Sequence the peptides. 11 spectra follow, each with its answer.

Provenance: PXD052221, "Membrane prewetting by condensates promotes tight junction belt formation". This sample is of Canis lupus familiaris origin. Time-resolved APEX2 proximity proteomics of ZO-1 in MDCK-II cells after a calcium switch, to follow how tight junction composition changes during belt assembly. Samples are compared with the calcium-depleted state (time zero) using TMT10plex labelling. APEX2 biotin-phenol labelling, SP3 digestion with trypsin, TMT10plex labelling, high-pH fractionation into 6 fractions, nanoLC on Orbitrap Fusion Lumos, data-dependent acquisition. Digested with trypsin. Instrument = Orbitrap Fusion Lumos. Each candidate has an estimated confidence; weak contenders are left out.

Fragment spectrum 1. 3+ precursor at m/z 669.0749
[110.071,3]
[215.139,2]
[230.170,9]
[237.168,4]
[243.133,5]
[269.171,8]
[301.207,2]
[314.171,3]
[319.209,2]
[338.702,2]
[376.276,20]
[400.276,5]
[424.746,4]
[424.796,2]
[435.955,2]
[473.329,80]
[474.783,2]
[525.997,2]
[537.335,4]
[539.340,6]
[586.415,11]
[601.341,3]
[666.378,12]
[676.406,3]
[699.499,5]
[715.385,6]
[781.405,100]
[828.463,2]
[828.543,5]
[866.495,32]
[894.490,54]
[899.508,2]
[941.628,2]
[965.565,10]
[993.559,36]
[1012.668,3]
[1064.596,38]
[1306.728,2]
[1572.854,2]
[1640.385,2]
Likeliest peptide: (+229.16)-AVHEDIVAIELLPK(+229.16), probability 0.99
Precursor error: +0.2 ppm
Stretches of unproven order: none
Peaks accounted for: 781.405 (b5), 473.329 (y2), 894.490 (b6), 1064.596 (b8), 993.559 (b7), 866.495 (a6), 376.276 (y1), 666.378 (b4), 586.415 (y3), 965.565 (a7), 230.170 (intact tag), 269.171 (b3^2+), 400.276 (b2), 699.499 (y4), 243.133 (internal IE), 828.543 (y5), 237.168 (y2^2+), 537.335 (b3), 1012.668 (y7), 110.071 (H immonium), 314.171 (internal AIE), 301.207 (b1), 1306.728 (b10), 941.628 (y6), 215.139 (internal IE-CO)

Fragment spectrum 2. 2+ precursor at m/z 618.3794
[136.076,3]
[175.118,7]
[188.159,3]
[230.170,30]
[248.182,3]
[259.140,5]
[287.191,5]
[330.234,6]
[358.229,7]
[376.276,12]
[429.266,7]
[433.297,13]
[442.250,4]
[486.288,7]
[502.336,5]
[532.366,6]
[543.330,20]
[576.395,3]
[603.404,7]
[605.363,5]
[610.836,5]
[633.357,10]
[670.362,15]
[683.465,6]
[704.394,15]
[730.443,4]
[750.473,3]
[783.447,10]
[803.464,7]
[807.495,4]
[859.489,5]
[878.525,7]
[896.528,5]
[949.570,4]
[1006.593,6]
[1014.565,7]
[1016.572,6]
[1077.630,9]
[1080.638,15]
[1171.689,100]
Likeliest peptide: (+229.16)-GAAGFAVGK(+229.16), probability 0.99
Precursor error: +0.2 ppm
Stretches of unproven order: none
Peaks accounted for: 230.170 (intact tag), 704.394 (b6), 433.297 (y2), 376.276 (y1), 633.357 (b5), 429.266 (b3), 603.404 (y4), 358.229 (b2), 803.464 (b7), 486.288 (b4), 878.525 (y7), 532.366 (y3), 330.234 (a2), 605.363 (a5), 287.191 (b1), 807.495 (y6), 949.570 (y8), 750.473 (y5)

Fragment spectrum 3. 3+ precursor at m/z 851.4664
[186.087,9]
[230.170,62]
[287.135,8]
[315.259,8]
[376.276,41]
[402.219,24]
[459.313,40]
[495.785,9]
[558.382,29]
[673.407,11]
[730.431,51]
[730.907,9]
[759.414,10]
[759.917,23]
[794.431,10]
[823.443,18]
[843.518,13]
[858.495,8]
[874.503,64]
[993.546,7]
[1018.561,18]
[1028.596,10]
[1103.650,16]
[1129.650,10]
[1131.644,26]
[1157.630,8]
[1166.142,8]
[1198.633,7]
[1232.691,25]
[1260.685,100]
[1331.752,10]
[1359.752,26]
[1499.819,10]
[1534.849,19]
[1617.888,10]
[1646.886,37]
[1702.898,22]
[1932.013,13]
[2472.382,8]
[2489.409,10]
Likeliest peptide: (+229.16)-GDK(+229.16)DGSLEVTGQLGDVM(+15.99)K(+229.16), probability 0.99
Precursor error: +0.1 ppm
Stretches of unproven order: G1-D2, K3-D4, G5-S6, G14-M17
Peaks accounted for: 1260.685 (b8), 874.503 (b4), 230.170 (intact tag), 730.431 (y5-CH4SO), 376.276 (y1), 459.313 (y2-CH4SO), 558.382 (y3-CH4SO), 1359.752 (b9), 1131.644 (b7), 1232.691 (a8), 402.219 (b2), 1534.849 (y12), 1018.561 (b6), 823.443 (b12^2+), 1103.650 (a7), 843.518 (y6-CH4SO), 673.407 (y4-CH4SO), 1331.752 (a9), 1028.596 (y8-CH4SO), 1499.819 (b11-H2O), 759.414 (b11^2+), 794.431 (y5), 1129.650 (y9-CH4SO), 186.087 (internal GQ), 730.907 (b10^2+), 287.135 (internal TGQ)

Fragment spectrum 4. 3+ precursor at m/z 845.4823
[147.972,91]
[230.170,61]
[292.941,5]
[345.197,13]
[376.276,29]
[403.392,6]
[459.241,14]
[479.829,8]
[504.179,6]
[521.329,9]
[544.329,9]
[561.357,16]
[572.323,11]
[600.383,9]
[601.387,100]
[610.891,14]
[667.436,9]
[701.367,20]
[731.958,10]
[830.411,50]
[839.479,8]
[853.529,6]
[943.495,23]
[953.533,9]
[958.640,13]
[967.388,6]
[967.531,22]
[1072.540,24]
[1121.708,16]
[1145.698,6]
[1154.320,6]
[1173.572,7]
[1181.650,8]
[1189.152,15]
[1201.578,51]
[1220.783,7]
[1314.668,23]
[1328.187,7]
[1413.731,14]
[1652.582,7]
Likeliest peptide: (+229.16)-DNLEELEEIVYK(+229.16)PQK(+229.16), probability 0.99
Precursor error: +0.1 ppm
Stretches of unproven order: P13-Q14
Peaks accounted for: 601.387 (y3), 230.170 (intact tag), 1201.578 (b8), 830.411 (b5), 376.276 (y1), 1072.540 (b7), 1314.668 (b9), 943.495 (b6), 967.531 (b12^2+), 701.367 (b4), 1121.708 (y5), 561.357 (y5^2+), 459.241 (b2), 610.891 (y6^2+), 1413.731 (b10), 345.197 (b1), 958.640 (y4), 572.323 (b3), 731.958 (y8^2+), 544.329 (a3), 521.329 (internal YK(+229.16)), 667.436 (y7^2+), 479.829 (y4^2+), 839.479 (precursor-H2O^3+), 1220.783 (y6)

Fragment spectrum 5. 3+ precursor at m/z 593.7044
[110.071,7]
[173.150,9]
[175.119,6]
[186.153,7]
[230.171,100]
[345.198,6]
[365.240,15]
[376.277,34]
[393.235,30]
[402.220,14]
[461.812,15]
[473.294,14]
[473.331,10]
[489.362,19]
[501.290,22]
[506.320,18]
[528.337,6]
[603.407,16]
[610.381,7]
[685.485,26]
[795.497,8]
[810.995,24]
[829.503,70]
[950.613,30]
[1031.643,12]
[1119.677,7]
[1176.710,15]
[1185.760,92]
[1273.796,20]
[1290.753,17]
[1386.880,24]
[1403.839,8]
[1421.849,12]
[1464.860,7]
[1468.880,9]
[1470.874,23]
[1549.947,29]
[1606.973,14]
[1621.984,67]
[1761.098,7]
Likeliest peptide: (+229.16)-YISK(+229.16)PENLK(+229.16), probability 0.99
Precursor error: +0.2 ppm
Stretches of unproven order: S3-K4, P5-E6
Peaks accounted for: 230.171 (intact tag), 829.503 (y5), 376.277 (y1), 950.613 (b4), 393.235 (b1), 1386.880 (y8), 1273.796 (y7), 489.362 (y2), 506.320 (b2), 1290.753 (b7), 603.407 (y3), 1176.710 (b6), 365.240 (a1), 1403.839 (b8)

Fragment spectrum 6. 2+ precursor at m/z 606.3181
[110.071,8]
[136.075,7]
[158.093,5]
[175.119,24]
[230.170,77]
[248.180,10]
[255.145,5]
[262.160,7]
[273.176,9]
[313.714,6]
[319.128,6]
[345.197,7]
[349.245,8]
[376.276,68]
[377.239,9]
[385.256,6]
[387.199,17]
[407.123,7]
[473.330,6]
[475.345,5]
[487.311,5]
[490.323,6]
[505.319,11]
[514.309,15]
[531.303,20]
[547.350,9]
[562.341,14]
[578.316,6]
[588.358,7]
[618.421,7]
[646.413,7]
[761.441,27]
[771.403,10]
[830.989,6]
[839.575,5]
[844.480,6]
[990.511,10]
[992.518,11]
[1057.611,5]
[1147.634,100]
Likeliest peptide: (+229.16)-FLGVDM(+15.99)ER, probability 0.99
Precursor error: -0.2 ppm
Stretches of unproven order: M6-E7
Peaks accounted for: 230.170 (intact tag), 761.441 (b5), 175.119 (y1), 387.199 (y3-CH4SO), 771.403 (y7-CH4SO), 547.350 (b3), 377.239 (b1), 349.245 (a1), 646.413 (b4), 618.421 (a4), 844.480 (b6-CH4SO), 490.323 (b2), 158.093 (y1-NH3)

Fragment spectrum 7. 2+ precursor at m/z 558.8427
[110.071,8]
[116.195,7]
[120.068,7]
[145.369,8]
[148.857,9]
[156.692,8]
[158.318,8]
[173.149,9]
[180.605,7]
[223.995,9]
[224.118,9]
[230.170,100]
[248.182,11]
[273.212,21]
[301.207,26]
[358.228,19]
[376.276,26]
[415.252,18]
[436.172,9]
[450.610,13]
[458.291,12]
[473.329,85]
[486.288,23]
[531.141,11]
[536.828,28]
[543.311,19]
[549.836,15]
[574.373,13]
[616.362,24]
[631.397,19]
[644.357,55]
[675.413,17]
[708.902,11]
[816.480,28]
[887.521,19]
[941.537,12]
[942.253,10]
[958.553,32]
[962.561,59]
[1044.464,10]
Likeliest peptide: (+229.16)-AGGAGTPK(+229.16), probability 0.99
Precursor error: +0.4 ppm
Stretches of unproven order: none
Peaks accounted for: 230.170 (intact tag), 473.329 (y2), 644.357 (b6), 816.480 (y7), 376.276 (y1), 301.207 (b1), 616.362 (a6), 486.288 (b4), 273.212 (a1), 631.397 (y4), 358.228 (b2), 543.311 (b5), 415.252 (b3), 549.836 (precursor-H2O^2+), 574.373 (y3), 458.291 (a4)

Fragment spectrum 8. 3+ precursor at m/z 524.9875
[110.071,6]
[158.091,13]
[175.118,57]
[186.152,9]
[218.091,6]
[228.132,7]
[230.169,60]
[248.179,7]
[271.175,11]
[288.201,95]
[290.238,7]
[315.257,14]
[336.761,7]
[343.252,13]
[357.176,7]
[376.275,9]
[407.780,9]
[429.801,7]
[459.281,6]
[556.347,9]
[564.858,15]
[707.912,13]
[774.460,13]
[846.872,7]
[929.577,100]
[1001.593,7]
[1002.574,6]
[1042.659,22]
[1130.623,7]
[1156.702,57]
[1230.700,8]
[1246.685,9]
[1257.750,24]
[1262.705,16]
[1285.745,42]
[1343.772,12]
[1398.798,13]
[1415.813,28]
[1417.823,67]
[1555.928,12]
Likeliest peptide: (+229.16)-LK(+229.16)NDLNELR, probability 0.99
Precursor error: +0.4 ppm
Stretches of unproven order: K2-N3
Peaks accounted for: 929.577 (b4), 288.201 (y2), 230.169 (intact tag), 1156.702 (b6), 175.118 (y1), 1285.745 (b7), 1257.750 (a7), 1042.659 (b5), 315.257 (a1), 158.091 (y1-NH3), 343.252 (b1), 271.175 (y2-NH3), 407.780 (b3^2+), 1230.700 (y8), 357.176 (internal LNE), 228.132 (internal LN)

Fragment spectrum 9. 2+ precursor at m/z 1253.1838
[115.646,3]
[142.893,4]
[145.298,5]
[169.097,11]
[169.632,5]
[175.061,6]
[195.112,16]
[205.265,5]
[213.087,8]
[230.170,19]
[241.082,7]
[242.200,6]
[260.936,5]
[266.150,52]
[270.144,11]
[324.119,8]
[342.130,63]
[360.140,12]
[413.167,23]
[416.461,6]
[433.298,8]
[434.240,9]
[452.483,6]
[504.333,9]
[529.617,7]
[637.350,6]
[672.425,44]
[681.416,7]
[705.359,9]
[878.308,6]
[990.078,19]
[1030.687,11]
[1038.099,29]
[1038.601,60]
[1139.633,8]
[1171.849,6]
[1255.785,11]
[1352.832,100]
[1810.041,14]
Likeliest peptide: (+42.01)-SETAPPAPATSTPPEK(+229.16)PAAGK(+229.16), probability 0.90
Precursor error: +0.1 ppm
Stretches of unproven order: S1-T3, P5-A7, P8-T12, P14-K16, P17-A18, G20-K21
Peaks accounted for: 1352.832 (y9), 342.130 (b3-H2O), 1038.601 (y17^2+ iso1), 266.150 (internal APP), 672.425 (y5), 1038.099 (y17^2+), 413.167 (b4-H2O), 230.170 (intact tag), 195.112 (internal PP), 1810.041 (y14), 360.140 (b3), 169.097 (internal AP), 1255.785 (y8), 270.144 (internal TAP), 434.240 (internal PPAPA), 504.333 (y3), 433.298 (y2), 241.082 (b2-H2O), 681.416 (internal PPEK(+229.16))

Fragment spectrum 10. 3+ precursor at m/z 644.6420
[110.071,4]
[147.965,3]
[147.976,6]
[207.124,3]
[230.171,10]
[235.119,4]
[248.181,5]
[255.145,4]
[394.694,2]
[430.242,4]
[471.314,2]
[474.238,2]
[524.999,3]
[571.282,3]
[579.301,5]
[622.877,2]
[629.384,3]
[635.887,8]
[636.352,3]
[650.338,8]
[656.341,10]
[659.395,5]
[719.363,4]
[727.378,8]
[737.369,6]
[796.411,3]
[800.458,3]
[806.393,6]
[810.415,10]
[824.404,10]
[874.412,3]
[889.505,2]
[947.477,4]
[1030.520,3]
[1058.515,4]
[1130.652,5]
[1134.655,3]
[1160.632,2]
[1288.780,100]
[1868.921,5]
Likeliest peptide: (+229.16)-DSFASSPHM(+15.99)APEASPR, probability 0.99
Precursor error: -0.2 ppm
Stretches of unproven order: D1-F3, P7-H8, P11-E12, A13-R16
Peaks accounted for: 824.404 (b6), 810.415 (y8-CH4SO), 656.341 (y6), 230.171 (intact tag), 727.378 (y7), 650.338 (b4), 737.369 (b5), 806.393 (b6-H2O), 579.301 (b3), 719.363 (b5-H2O), 1058.515 (b8), 947.477 (y9-CH4SO), 255.145 (y2-NH3), 430.242 (y4), 110.071 (H immonium), 1030.520 (a8), 796.411 (a6), 874.412 (y8)

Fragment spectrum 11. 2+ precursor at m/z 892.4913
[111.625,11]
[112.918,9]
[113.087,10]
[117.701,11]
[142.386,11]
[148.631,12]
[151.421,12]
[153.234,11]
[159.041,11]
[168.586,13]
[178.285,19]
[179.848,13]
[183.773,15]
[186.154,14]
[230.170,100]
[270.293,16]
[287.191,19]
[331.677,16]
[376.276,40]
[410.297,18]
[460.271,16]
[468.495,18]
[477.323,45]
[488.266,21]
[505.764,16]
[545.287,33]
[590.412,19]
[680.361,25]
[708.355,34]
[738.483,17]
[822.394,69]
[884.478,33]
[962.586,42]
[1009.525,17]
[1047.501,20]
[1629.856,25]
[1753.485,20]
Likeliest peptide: (+229.16)-GSNGYNPQFITK(+229.16), probability 0.99
Precursor error: +0.6 ppm
Stretches of unproven order: S2-N3, P7-Q8
Peaks accounted for: 230.170 (intact tag), 822.394 (b6), 477.323 (y2), 962.586 (y6), 376.276 (y1), 708.355 (b5), 545.287 (b4), 680.361 (a5), 488.266 (b3), 1047.501 (b8), 287.191 (b1), 590.412 (y3), 460.271 (a3)